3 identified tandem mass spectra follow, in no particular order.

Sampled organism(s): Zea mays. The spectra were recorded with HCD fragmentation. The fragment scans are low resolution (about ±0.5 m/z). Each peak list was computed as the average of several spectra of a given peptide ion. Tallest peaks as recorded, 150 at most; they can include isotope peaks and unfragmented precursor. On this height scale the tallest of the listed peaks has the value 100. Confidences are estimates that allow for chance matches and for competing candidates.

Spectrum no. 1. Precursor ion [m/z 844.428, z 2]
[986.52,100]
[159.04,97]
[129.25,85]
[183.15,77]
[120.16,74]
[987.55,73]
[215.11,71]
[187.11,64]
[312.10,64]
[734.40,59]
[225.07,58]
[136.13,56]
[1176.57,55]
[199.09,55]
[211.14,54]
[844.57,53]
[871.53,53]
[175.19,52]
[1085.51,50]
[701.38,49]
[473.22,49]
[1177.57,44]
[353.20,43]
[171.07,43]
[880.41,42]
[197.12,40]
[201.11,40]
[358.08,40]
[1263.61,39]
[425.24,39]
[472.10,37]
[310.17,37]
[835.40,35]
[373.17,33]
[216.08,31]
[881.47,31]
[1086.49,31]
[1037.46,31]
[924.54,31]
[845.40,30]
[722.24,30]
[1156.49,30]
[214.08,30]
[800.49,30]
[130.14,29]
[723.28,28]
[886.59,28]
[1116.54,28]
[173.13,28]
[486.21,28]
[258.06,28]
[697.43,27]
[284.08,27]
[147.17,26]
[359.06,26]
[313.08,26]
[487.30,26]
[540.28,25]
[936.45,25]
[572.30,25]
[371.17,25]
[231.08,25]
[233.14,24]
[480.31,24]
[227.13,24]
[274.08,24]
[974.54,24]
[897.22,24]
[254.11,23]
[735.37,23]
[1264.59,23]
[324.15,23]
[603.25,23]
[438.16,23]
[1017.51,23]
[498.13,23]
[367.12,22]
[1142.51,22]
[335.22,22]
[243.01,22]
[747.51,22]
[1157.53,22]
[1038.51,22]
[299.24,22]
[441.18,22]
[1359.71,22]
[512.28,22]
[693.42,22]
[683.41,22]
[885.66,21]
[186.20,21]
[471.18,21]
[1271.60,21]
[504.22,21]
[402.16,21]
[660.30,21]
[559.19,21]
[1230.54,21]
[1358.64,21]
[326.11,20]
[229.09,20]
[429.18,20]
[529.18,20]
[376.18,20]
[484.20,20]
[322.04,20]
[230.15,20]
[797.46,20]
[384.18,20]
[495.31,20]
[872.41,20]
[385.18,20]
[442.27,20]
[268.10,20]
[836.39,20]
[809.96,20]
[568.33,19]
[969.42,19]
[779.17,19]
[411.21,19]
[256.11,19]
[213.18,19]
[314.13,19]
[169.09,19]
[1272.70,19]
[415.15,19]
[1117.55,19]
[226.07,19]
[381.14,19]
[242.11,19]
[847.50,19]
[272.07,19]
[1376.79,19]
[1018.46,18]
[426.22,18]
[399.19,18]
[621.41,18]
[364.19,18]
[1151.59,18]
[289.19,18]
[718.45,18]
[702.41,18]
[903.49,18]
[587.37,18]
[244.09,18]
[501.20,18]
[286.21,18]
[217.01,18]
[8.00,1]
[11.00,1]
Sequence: VTESDAVDAVEVALNR - 99%
Formula: C70H118N20O28
Ion assignments: 175.19 (y1 +R), 289.19 (y2 +N), 402.16 (y3 +L), 473.22 (y4 +A), 572.30 (y5 +V), 701.38 (y6 +E), 800.49 (y7 +V), 871.53 (y8 +A), 986.52 (y9 +D), 1085.51 (y10 +V), 1156.49 (y11 +A), 1271.60 (y12 +D), 1358.64 (y13 +S), 201.11 (b2 +VT), 603.25 (b6), 1116.54 (b11), 384.18 (y3-H2O), 683.41 (y6-H2O), 183.15 (b2-H2O), 312.10 (b3-H2O), 399.19 (b4-H2O), 173.13 (a2), 504.22 (a5), 969.42 (b10-H2O or y9-NH3), 835.40 (parent-H2O(2+)), 872.41 (y8 isotope), 1086.49 (y10 isotope), 1117.55 (b11 isotope), 1157.53 (y11 isotope), 1272.70 (y12 isotope), 1359.71 (y13 isotope)

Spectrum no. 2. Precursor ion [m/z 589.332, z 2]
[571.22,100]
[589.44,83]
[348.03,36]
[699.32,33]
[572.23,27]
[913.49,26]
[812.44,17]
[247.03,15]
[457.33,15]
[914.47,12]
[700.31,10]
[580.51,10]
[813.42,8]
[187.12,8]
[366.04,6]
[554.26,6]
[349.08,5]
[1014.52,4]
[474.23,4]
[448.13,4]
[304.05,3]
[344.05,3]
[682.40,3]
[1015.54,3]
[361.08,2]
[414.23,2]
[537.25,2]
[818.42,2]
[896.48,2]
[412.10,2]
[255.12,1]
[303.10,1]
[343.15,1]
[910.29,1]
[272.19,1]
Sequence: YTTLKPLADR - 99%
Formula: C53H88N14O16
Ion assignments: 361.08 (y3 +ADR), 474.23 (y4 +L), 571.22 (y5 +P), 699.32 (y6 +K), 812.44 (y7 +L), 913.49 (y8 +T), 457.33 (y8(2+)), 1014.52 (y9 +T), 366.04 (b3 +YTT), 304.05 (b5(2+) +LK), 344.05 (y3-NH3), 554.26 (y5-NH3), 682.40 (y6-NH3), 896.48 (y8-NH3), 448.13 (y8-H2O(2+)), 247.03 (b2-H2O), 348.03 (b3-H2O), 580.51 (parent-H2O(2+)), 572.23 (y5 isotope), 700.31 (y6 isotope), 813.42 (y7 isotope), 914.47 (y8 isotope), 1015.54 (y9 isotope)

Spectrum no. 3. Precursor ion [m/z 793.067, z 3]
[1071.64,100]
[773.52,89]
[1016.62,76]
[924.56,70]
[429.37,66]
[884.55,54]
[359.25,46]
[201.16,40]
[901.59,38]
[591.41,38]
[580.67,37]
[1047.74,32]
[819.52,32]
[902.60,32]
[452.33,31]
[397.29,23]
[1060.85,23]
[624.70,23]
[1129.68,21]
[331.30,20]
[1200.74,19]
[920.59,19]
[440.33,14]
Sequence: WATPQLHDIDALDQMVDPALK - 90%
Formula: C106H165N27O33S
Ion assignments: 331.30 (y3 +ALK), 773.52 (y7), 901.59 (y8 +Q), 1016.62 (y9 +D), 1129.68 (y10 +L), 1200.74 (y11 +A), 1060.85 (y19(2+)), 359.25 (b3 +WAT), 624.70 (b11(2+)), 884.55 (y8-NH3)